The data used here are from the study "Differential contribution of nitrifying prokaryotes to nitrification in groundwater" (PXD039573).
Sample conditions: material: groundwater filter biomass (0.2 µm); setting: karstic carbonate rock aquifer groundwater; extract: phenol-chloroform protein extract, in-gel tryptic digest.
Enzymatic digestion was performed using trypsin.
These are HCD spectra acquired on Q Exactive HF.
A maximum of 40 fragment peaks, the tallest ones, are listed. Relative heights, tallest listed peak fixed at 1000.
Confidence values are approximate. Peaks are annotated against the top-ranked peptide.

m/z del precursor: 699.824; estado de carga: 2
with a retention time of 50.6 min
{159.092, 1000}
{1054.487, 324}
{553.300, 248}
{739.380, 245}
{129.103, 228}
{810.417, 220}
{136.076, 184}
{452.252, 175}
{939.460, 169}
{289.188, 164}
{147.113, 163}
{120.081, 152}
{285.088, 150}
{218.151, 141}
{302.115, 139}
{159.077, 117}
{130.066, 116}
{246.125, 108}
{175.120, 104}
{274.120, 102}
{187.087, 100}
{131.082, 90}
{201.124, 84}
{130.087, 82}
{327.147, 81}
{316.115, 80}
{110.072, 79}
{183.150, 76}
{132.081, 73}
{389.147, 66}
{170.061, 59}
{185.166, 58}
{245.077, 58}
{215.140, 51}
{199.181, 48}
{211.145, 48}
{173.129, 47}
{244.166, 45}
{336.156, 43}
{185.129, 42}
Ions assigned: none
Candidates, best first: no confident match
Measured neutral mass: 1397.633 Da